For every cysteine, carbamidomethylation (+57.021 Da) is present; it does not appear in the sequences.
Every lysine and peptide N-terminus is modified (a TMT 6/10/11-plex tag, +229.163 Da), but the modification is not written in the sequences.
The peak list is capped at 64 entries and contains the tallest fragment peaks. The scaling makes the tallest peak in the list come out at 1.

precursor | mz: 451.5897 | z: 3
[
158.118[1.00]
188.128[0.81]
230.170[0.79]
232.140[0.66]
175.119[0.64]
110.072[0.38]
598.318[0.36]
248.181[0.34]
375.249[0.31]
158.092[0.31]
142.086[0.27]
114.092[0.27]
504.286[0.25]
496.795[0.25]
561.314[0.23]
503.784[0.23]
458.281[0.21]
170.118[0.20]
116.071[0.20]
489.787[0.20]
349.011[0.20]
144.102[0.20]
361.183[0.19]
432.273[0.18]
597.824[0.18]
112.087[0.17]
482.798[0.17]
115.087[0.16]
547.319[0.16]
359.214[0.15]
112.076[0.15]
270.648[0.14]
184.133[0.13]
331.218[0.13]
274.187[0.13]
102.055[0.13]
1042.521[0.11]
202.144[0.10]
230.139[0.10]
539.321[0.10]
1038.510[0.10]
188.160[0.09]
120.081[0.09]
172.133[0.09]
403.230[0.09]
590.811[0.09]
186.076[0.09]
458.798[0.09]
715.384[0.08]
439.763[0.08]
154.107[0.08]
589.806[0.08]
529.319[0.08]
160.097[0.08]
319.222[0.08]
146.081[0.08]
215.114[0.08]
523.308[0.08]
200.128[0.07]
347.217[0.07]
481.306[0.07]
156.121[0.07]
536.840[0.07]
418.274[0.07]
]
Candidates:
1. EFKEEGR, 0.95
Modifications: only the fixed ones; Precursor mass error: -2.1 ppm; Intensity explained: 31%; Bonds covered: 5 of 6; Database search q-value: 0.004; From protein: Coiled-coil domain-containing protein 93 (Ccdc93, Q7TQK5); Species: Mus musculus; Observed mass: 1351.747 Da
Fragment ions: 102.055 (imm(E)) | 112.087 (imm(R-17)) | 120.081 (imm(F)) | 158.092 (y1-17) | 175.119 (y1) | 215.114 (y2-17) | 230.170 (intact tag) | 232.140 (y2) | 331.218 (a1) | 359.214 (b1) | 361.183 (y3) | 432.273 (b3^2) | 496.795 (b4^2) | 561.314 (b5^2)

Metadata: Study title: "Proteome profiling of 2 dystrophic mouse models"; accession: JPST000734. Sample species: Mus musculus. Sample conditions: strain: C57BL/6 background; material: tibialis anterior muscle; health: mixed: healthy and Duchenne muscular dystrophy models; multiplexed genotypes: wild type, mdx, mdx52 (3 mice each); fraction: IEF fraction 65. Cleavage enzyme: trypsin. Fragmentation by HCD; spectra measured on Q Exactive.